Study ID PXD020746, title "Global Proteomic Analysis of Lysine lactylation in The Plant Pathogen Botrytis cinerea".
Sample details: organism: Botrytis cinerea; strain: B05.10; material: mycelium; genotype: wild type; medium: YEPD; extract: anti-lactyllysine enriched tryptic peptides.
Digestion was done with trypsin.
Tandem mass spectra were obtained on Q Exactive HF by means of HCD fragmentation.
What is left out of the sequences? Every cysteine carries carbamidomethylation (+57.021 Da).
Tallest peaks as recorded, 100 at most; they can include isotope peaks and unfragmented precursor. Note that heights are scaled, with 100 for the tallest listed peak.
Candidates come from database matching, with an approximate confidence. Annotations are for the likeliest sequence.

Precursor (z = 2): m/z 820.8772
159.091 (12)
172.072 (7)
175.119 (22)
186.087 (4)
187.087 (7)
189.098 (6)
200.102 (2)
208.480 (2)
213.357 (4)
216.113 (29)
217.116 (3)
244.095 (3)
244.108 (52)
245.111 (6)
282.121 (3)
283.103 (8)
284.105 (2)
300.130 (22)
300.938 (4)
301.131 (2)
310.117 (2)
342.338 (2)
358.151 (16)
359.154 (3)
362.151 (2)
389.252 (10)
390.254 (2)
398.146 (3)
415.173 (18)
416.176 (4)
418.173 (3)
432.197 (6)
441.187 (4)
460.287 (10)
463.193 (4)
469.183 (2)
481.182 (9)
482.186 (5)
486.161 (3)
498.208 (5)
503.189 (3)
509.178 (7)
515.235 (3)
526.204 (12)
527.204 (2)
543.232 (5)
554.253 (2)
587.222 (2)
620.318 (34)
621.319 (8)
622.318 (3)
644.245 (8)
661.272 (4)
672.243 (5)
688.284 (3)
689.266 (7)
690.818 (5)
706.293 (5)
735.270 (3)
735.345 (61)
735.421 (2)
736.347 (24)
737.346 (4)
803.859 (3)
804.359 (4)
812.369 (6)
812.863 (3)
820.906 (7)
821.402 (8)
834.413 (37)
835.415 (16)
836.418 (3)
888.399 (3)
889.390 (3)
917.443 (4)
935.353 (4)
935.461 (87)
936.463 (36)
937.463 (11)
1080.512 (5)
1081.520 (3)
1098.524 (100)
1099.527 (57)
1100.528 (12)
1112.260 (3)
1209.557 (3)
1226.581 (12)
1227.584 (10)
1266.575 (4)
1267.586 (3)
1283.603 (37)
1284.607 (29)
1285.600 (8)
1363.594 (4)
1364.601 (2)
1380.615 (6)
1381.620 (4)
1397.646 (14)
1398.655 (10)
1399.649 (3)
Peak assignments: {"159.091": "immonium W", "172.072": "NG internal", "175.119": "y1", "186.087": "GQ internal", "216.113": "a2", "217.116": "a2+i", "244.108": "b2", "245.111": "b2+i", "300.130": "NGQ internal", "301.131": "WN internal", "358.151": "b3", "359.154": "b3+i", "389.252": "y2", "390.254": "y2+i", "398.146": "b4-NH3", "415.173": "b4", "416.176": "b4+i", "460.287": "y3", "463.193": "NGQY internal", "515.235": "a5", "526.204": "b5-NH3", "527.204": "b5-NH3+i", "543.232": "b5", "620.318": "y4", "621.319": "y4+i", "622.318": "y4+2i", "688.284": "b6-H2O", "689.266": "b6-NH3", "690.818": "y11-NH3^2", "706.293": "b6", "735.345": "y5", "736.347": "y5+i", "737.346": "y5+2i", "812.369": "precursor-NH3^2", "834.413": "y6", "835.415": "y6+i", "836.418": "y6+2i", "888.399": "b8-H2O", "889.390": "b8-NH3", "917.443": "y7-H2O", "935.461": "y7", "936.463": "y7+i", "937.463": "y7+2i", "1080.512": "y8-H2O", "1081.520": "y8-H2O+i", "1098.524": "y8", "1099.527": "y8+i", "1100.528": "y8+2i", "1209.557": "y9-NH3", "1226.581": "y9", "1227.584": "y9+i", "1266.575": "y10-NH3", "1267.586": "y10-NH3+i", "1283.603": "y10", "1284.607": "y10+i", "1285.600": "y10+2i", "1380.615": "y11-NH3", "1381.620": "y11-NH3+i", "1397.646": "y11", "1398.655": "y11+i", "1399.649": "y11+2i"}
Call: GWNGQYTVDCAK[+86.0368]R (90%)
Chemical formula: C70H105N21O23S; Theoretical neutral mass: 1639.7413 Da; Mass error: -0.9 ppm; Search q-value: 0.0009